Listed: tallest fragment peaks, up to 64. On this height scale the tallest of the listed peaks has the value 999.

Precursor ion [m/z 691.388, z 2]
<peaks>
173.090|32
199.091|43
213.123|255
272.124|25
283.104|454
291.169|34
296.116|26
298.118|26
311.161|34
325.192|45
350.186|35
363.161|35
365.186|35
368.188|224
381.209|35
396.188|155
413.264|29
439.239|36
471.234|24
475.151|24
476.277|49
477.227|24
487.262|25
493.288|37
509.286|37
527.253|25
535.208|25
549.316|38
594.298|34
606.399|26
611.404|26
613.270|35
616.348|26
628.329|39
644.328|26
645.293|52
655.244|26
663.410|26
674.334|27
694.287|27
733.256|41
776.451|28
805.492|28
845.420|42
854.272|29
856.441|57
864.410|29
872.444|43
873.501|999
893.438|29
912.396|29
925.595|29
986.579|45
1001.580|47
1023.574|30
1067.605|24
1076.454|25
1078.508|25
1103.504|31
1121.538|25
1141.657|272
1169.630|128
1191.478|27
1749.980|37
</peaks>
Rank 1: (pyro)-QGNLIPARPAPAPP
Est. probability: 90%
PTMs: cyclisation to pyroglutamate on the N-terminus | Calculated monoisotopic mass: 1380.7514 Da | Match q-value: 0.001 | Organism: Homo sapiens | Observed mass: 1380.761 Da
Fragment assignments: y2 at 213.123, b3 at 283.104, y4 at 381.209, b4 at 396.188, internal PARPA at 493.288, y8 at 776.451, y9 at 873.501, y10 at 986.579, b12 at 1169.630

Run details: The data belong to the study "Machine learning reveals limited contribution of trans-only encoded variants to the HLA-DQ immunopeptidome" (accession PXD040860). Origin (species): Homo sapiens. Conditions of this sample: run type: fraction series; strain: IHW09043; material: HLA-homozygous B lymphoblastoid cells; medium: RPMI with 15% fetal bovine serum and sodium pyruvate; extract: HLA-DQ-bound peptides (SPVL3 antibody affinity eluate); fraction: RP-HPLC fraction 20. Take into account that no protease digestion was applied to these peptides. Instrument for these spectra: TripleTOF 5600.